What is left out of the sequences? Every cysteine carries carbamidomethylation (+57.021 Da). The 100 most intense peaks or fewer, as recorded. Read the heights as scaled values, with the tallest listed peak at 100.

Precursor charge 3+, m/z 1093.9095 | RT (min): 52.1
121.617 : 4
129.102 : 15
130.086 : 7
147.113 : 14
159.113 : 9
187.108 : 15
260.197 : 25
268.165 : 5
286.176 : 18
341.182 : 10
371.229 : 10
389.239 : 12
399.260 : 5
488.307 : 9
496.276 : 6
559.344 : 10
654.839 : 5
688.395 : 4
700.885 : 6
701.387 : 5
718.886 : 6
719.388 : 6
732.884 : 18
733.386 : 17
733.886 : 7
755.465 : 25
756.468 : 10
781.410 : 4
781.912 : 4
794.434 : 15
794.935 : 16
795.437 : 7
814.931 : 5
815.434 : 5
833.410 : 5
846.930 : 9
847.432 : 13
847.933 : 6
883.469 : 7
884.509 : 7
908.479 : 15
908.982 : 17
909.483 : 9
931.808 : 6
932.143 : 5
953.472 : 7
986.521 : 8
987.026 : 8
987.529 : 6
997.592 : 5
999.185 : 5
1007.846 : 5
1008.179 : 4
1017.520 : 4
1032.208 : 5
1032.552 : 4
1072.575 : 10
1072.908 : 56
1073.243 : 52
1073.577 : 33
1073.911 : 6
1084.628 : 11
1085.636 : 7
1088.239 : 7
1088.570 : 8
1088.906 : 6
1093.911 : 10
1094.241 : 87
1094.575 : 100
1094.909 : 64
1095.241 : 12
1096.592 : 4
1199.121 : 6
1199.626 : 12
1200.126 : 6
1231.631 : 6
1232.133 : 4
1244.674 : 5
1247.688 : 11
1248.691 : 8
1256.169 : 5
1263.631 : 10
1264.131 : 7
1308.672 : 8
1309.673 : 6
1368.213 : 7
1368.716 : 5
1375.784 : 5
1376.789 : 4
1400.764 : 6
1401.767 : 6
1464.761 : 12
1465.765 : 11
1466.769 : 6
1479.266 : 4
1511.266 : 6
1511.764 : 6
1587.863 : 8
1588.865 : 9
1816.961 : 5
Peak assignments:
- y2, 260.20
- y7, 755.47
- b3, 286.18
- b14^2+, 732.88
- y16^2+ 13C, 908.98
- b14^2+ 13C, 733.39
- y14^2+ 13C, 794.94
- b2, 187.11
- y1-H2O, 129.10
- y16^2+, 908.48
- y14^2+, 794.43
- y1, 147.11
- b16^2+ 13C, 847.43
- y3, 389.24
- y22^2+ 13C, 1199.63
- b14, 1464.76
- b14 13C, 1465.77
- y11, 1247.69
- y10, 1084.63
- precursor^3+, 1093.91
- y7 13C, 756.47
- precursor-CH4SO^3+, 1072.58
- y3-H2O, 371.23
- int PDK, 341.18
- y5, 559.34
- a2, 159.11
- y16^2+ 13C2, 909.48
- b16^2+, 846.93
- y14 13C, 1588.87
- y4, 488.31
- y18^2+ 13C, 987.03
- precursor-NH3^3+ 13C, 1088.57
- y11 13C, 1248.69
- y18^2+, 986.52
- y14, 1587.86
- b12, 1308.67
- b14^2+ 13C2, 733.89
- y8, 884.51
- y14^2+ 13C2, 795.44
- y10 13C, 1085.64
- y1-NH3, 130.09
- b8, 883.47
- precursor-NH3^3+, 1088.24
- y22^2+ 13C2, 1200.13
- b12 13C, 1309.67
- b14 13C2, 1466.77
- y22^2+, 1199.12
- precursor-NH3^3+ 13C2, 1088.91
- b14-CH4SO, 1400.76
- y18^2+ 13C2, 987.53
- b14-CH4SO 13C, 1401.77
- b16^2+ 13C2, 847.93
- int PVAVE, 496.28
- b3-H2O, 268.17
- b4, 399.26
- b12^2+, 654.84
- y9, 997.59
- b12-CH4SO, 1244.67
- y12, 1375.78
- b15^2+ 13C, 781.91
- b10, 1096.59
- y12^2+, 688.40
- y12 13C, 1376.79
- b15^2+, 781.41
Best hit: SVVLM[Oxidation]SHLGRPDGVPMPDKYSLEPVAVELK
Certainty: confident
Formula: C146H239N37O44S2 | Intensity explained: 52% | Protein: Phosphoglycerate kinase 1 (PGK1, P00558) | Residues whose order the peaks leave open: S1-V2, M5-L8, G9-R10, P11-D12, G13-V14, P17-D18, P24-V25

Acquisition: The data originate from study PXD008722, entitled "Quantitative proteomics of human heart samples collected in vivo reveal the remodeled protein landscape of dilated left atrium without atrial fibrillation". Species: Homo sapiens. Experimental condition: material: right atrium biopsy; clinical group: mitral valve regurgitation; fraction: 4. The proteins underwent trypsin digestion. Peptides were fragmented with HCD and the spectra were recorded on Q Exactive.